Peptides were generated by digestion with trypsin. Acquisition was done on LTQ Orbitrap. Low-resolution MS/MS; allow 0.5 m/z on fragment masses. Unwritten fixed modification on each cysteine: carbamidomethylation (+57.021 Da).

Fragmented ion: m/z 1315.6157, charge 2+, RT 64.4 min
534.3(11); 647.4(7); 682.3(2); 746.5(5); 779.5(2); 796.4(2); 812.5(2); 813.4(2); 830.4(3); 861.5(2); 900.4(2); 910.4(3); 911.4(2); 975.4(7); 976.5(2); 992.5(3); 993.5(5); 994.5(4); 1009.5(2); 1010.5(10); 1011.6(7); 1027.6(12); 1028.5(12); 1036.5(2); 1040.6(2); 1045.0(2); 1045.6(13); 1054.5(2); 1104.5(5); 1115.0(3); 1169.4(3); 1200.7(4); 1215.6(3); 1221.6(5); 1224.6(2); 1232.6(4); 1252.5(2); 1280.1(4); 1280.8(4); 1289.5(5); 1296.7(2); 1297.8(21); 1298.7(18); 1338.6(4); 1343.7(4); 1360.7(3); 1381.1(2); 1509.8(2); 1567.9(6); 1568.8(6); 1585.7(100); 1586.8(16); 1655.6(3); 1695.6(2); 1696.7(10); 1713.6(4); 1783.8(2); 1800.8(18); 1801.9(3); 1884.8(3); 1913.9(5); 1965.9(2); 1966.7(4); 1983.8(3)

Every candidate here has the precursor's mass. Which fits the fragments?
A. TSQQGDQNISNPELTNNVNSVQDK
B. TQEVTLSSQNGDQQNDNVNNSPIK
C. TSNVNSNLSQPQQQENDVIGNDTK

Option C. Count the b and y ions that match: 3 for A, 3 for B and 20 for C.

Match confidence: 0.99
Labelled peaks: 1585.7 = y14; 1800.8 = y16; 1586.8 = y14 isotope; 1045.6 = b10; 1027.6 = b10-H2O; 534.3 = y5; 1696.7 = y15-NH3; 647.4 = y6; 975.4 = y9; 1913.9 = y17; 1221.6 = y22++; 1104.5 = y10; 746.5 = y7; 1232.6 = y11; 1966.7 = b18-NH3; 1343.7 = y12-NH3; 1983.8 = b18; 830.4 = b8; 1884.8 = b17; 1215.6 = y11-NH3; 1655.6 = b15; 1801.9 = y16 isotope; 1115.0 = y20++; 1360.7 = y12; 813.4 = b8-NH3; 861.5 = y8; 1965.9 = b18-H2O; 812.5 = b8-H2O; 1509.8 = b14-NH3; 900.4 = b9-NH3; 1783.8 = y16-NH3; 1252.5 = b12-H2O; 976.5 = y9 isotope